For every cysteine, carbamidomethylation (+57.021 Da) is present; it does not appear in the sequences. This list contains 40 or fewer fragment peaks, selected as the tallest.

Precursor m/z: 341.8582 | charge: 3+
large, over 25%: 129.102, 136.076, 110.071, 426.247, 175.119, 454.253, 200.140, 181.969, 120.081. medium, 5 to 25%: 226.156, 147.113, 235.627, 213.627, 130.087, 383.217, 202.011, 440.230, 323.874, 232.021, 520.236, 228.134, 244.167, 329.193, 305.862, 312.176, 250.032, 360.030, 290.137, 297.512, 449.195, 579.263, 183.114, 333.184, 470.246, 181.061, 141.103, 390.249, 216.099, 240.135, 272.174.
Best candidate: DEKPKPGPR, 99%
Precursor mass error: +1.8 ppm | Explained intensity: 16% | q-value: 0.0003 | From protein: NADH-ubiquinone reductase (733123, Q1HPR5) | Residues: 205-213 | Organism: Bombyx mori | Residues the ladder does not order: D1-E2, K3-K5
Annotated peaks: 175.12 y(1)+, 272.17 y(2)+, 329.19 y(3)+, 426.25 y(4)+, 213.63 y(4)++, 390.25 y(7)++

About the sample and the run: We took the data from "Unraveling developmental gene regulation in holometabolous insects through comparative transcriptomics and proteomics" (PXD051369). Origin (species): Bombyx mori. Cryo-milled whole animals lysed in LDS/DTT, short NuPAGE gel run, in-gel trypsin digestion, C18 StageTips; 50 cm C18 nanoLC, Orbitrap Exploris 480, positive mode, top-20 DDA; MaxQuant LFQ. Conditions of this sample: material: whole animal; time: pupa, day 3 post-pupation; stage: pupa. Digestion of the proteins employed trypsin. Measured on Orbitrap Exploris 480 (HCD).